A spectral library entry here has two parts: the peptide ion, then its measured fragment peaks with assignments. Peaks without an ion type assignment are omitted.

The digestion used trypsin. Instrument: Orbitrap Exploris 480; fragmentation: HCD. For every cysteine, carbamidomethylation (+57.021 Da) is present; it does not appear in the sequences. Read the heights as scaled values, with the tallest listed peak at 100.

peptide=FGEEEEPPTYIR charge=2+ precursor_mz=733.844
120.081/26 <immonium F>;136.076/17 <immonium Y>;159.077/4 <internal GE-CO>;169.061/2 <internal GE-H2O>;175.119/13 <y(1)>;177.102/5 <a(2)>;187.071/12 <internal GE>;205.097/17 <b(2)>
231.096/2 <internal EE-CO>;241.082/9 <internal EE-H2O>;259.092/12 <internal EE>;288.203/3 <y(2)>;298.104/2 <internal GEE-H2O>;306.144/3 <a(3)>;316.113/7 <internal GEE>;334.140/11 <b(3)>
370.126/5 <internal EEE-H2O>;373.713/10 <y(6)++>;388.137/5 <internal EEE>;435.184/2 <a(4)>;451.266/3 <y(3)>;463.184/6 <b(4)>;574.210/3 <b(5)-H2O>;592.227/3 <b(5)>
649.368/10 <y(5)>;729.398/5 <y(6)-NH3>;746.420/100 <y(6)>;857.449/3 <y(7)-H2O>;875.463/19 <y(7)>;986.491/3 <y(8)-H2O>;1004.504/19 <y(8)>;1115.544/3 <y(9)-H2O>
1133.547/14 <y(9)>;1262.589/2 <y(10)>;1319.609/7 <y(11)>
Match probability: 99%

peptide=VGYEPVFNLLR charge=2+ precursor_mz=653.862
120.081/15 <immonium F>;129.102/6 <a(2)>;136.076/76 <immonium Y>;157.097/4 <b(2)>;169.134/7 <internal PV-CO>;175.119/13 <y(1)>;193.097/10 <internal GY-CO>;197.129/5 <internal PV>
221.093/7 <internal GY>;265.118/5 <internal YE-CO>;288.203/2 <y(2)>;293.113/7 <internal YE>;320.161/13 <b(3)>;350.135/4 <internal GYE>;401.286/3 <y(3)>;421.207/4 <a(4)>
429.763/10 <y(7)++>;449.199/3 <b(4)>;515.331/6 <y(4)>;571.321/2 <internal PVFNL>;662.399/17 <y(5)>;761.469/7 <y(6)>;841.497/3 <y(7)-NH3>;858.519/100 <y(7)>
969.556/4 <y(8)-H2O>;987.561/15 <y(8)>;1150.626/4 <y(9)>;1207.647/13 <y(10)>
Match probability: 99%